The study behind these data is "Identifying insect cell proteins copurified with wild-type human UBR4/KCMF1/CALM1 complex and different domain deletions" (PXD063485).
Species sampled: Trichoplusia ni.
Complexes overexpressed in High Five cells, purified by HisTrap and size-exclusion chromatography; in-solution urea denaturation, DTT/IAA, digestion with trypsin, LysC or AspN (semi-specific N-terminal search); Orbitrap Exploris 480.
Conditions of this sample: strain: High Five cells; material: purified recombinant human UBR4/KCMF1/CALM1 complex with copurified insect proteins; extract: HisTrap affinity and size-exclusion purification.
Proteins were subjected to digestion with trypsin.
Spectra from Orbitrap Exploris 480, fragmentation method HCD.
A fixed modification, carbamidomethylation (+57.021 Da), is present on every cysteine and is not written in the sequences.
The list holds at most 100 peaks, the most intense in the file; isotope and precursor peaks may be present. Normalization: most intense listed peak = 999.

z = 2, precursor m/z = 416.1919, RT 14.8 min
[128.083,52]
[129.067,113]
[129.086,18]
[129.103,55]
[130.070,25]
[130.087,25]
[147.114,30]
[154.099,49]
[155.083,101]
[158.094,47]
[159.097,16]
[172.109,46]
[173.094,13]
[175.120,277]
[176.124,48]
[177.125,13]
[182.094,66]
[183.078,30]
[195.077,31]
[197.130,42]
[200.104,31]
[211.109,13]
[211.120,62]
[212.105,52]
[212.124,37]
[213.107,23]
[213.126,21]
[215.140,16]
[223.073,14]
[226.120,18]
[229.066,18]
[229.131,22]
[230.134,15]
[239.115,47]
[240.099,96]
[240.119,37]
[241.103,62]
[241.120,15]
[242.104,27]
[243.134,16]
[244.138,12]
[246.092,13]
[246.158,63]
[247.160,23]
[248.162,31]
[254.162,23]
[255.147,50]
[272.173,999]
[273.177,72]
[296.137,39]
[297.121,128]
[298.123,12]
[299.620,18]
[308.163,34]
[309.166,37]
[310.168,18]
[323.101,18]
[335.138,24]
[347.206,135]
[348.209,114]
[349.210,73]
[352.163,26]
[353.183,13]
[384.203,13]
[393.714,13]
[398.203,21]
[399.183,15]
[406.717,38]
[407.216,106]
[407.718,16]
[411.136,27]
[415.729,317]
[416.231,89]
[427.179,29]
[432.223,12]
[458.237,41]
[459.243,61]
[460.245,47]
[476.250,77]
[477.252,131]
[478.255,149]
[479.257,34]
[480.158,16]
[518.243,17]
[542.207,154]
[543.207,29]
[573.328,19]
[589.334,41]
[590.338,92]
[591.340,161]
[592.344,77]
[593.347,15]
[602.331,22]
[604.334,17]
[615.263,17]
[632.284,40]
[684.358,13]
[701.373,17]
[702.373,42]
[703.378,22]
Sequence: QANMDPR
P(correct): 99%
Theoretical neutral mass: 830.3705 Da
Precursor mass error: -1.5 ppm
Intensity explained: 38%
Bond coverage: 5 of 6
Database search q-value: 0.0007
Neutral mass: 830.369 Da
Fragment assignments: {"158.09": "y1-NH3", "172.11": "a2", "175.12": "y1", "176.12": "y1 isotope", "182.09": "b2-H2O", "183.08": "b2-NH3", "200.10": "b2", "246.09": "internal-NM", "254.16": "y2-H2O", "255.15": "y2-NH3", "272.17": "y2", "273.18": "y2 isotope", "296.14": "b3-H2O", "297.12": "b3-NH3", "298.12": "b3-NH3 isotope", "352.16": "y6^2", "427.18": "b4-H2O", "518.24": "y4", "542.21": "b5-H2O", "543.21": "b5-H2O isotope", "615.26": "y5-NH3", "632.28": "y5"}